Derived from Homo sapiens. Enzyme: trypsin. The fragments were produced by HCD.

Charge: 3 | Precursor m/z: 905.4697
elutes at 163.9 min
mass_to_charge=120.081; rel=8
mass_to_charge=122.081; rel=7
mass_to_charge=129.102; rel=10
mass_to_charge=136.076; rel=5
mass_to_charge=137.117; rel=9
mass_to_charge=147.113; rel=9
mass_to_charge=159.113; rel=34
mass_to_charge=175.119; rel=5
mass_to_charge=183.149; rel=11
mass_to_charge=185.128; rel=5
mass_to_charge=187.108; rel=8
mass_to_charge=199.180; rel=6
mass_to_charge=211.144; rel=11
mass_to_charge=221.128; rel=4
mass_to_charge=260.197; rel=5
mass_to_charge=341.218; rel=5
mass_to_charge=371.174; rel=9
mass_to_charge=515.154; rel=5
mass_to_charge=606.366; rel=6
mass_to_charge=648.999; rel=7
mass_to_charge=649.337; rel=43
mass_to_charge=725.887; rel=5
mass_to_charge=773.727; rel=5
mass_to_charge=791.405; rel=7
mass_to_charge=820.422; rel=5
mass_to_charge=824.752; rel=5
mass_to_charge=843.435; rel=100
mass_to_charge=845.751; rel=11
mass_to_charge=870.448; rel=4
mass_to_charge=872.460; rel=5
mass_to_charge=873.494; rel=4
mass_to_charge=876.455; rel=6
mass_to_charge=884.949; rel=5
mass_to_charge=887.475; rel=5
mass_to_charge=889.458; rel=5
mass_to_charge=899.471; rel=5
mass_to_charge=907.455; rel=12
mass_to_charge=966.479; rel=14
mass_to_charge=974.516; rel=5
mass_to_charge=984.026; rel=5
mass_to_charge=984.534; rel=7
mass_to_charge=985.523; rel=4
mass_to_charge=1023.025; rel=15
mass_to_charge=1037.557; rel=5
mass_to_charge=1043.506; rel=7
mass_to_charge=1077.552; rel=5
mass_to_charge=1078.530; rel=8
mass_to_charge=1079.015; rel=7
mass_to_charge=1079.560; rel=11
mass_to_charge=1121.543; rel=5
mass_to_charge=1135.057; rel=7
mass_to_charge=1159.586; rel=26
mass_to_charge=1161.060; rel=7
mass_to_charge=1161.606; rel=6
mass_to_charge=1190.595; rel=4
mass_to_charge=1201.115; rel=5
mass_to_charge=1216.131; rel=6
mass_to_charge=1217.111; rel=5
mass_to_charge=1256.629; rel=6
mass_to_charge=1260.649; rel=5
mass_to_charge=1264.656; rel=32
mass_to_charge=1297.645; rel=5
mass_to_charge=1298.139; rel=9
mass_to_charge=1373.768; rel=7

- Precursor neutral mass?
  (m/z − 1.00728) × 3 = 2713.387 Da.

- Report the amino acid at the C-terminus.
  That is lysine (K).

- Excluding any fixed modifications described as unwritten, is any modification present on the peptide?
  Yes. What should be reported: carbamidomethylation on C5 and carbamidomethylation on C14.

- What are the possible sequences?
  - SVPLC[+57.0215]ILYEKYRDC[+57.0215]LTESNLIK - almost certain

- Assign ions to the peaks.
  - y1, 147.11
- y2, 260.20
- y9, 1077.55
- y13++, 820.42
- y14++, 884.95
- y15++, 966.48
- y16++, 1023.03
- y17++, 1079.56
- y18++, 1159.59
- y19++, 1216.13
- y20++, 1264.66
- y20+++, 843.44
- y21+++, 876.46
- b2, 187.11
- y1-H2O, 129.10
- a2, 159.11
- p-H2O+++, 899.47
- internal-NLI, 341.22
- internal-PLC[+57.0215], 371.17
- Imm-Y, 136.08